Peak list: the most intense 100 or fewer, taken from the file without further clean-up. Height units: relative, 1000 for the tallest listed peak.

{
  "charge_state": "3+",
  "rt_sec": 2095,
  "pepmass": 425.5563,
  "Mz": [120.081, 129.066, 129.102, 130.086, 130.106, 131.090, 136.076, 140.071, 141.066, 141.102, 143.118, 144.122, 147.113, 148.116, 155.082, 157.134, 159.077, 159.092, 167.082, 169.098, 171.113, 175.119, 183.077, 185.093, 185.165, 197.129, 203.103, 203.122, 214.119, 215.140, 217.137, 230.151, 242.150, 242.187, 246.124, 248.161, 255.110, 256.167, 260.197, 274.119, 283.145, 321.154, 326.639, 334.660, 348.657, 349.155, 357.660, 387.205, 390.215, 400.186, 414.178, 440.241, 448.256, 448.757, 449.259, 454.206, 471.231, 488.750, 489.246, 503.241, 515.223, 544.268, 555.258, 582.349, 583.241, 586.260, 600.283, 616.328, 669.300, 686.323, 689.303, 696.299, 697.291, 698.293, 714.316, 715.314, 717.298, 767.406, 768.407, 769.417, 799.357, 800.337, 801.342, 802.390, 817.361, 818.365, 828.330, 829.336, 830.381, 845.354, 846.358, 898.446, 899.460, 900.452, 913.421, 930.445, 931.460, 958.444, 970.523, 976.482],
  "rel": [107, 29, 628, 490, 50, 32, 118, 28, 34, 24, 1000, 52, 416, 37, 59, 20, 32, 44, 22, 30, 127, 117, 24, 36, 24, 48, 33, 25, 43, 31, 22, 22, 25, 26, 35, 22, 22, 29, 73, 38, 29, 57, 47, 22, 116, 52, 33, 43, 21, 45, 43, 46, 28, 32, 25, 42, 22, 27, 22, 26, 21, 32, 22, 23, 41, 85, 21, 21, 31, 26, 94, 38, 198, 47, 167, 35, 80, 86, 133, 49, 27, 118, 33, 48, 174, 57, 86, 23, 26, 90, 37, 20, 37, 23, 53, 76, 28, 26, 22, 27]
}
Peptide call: GLQADRENMLK
Est. probability: 90%
Modified residues: none
Chemical formula: C52H91N17O18S
Error: +1.7 ppm
Intensity explained: 44%
Source protein: Adenylosuccinate lyase, putative (TDE_1499, Q73MK9)
Location: 367-377
Protein's organism: Treponema denticola
Observed mass: 1273.647 Da
Order not shown by the fragments: G1-L2, A4-M9
Annotation: y1 (147.113) | y2 (260.197) | y8 (976.482) | y8^2 (488.750) | b2 (171.113) | y1-H2O (129.102) | y1-NH3 (130.086) | y2-H2O (242.187) | y6-NH3^2 (387.205) | y9-NH3^2 (544.268) | a2 (143.118) | internal-QADR (471.231) | internal-DREN (515.223) | y1-H2O iso1 (130.106) | y1-NH3 iso1 (131.090) | a2 iso1 (144.122) | y1 iso1 (148.116)

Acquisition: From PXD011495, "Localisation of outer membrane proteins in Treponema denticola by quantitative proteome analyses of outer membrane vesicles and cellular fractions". The material is from Treponema denticola ATCC 35405. Recorded for this sample: strain: ATCC 35405. Peptides were produced with trypsin as the protease. Data were collected with HCD fragmentation on Q Exactive.